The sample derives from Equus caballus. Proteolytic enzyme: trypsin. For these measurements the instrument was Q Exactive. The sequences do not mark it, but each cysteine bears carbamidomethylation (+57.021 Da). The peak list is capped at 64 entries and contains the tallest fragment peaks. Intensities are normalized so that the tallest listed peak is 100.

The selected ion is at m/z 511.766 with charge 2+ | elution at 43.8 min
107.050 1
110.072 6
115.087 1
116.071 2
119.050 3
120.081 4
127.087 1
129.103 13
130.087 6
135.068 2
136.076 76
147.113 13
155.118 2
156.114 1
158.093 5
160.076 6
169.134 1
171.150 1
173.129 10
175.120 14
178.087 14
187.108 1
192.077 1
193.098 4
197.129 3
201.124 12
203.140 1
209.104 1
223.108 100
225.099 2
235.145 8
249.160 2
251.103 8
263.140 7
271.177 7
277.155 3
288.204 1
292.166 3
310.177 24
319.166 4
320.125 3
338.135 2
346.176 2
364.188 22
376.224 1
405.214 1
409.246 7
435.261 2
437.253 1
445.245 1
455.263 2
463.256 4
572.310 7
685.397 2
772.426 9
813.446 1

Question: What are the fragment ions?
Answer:
223.108	a2
136.076	imm Y
310.177	y2
364.188	int YSI
147.113	y1
129.103	y1-H2O
201.124	int SI
173.129	int SI-CO
772.426	y6
235.145	int YV-CO
251.103	b2
263.140	int YV
572.310	y4
409.246	y3
130.087	y1-NH3
463.256	int SIYV
277.155	int IY
292.166	y2-H2O
320.125	b3-H2O
346.176	int YSI-H2O
249.160	int IY-CO
338.135	b3
685.397	y5
376.224	int IYV

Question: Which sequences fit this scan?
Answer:
* SYSIYVYK (0.99)

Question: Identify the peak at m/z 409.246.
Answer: For m/z 409.246, the assignment is y3: the last 3 residues (VYK), charge 1+.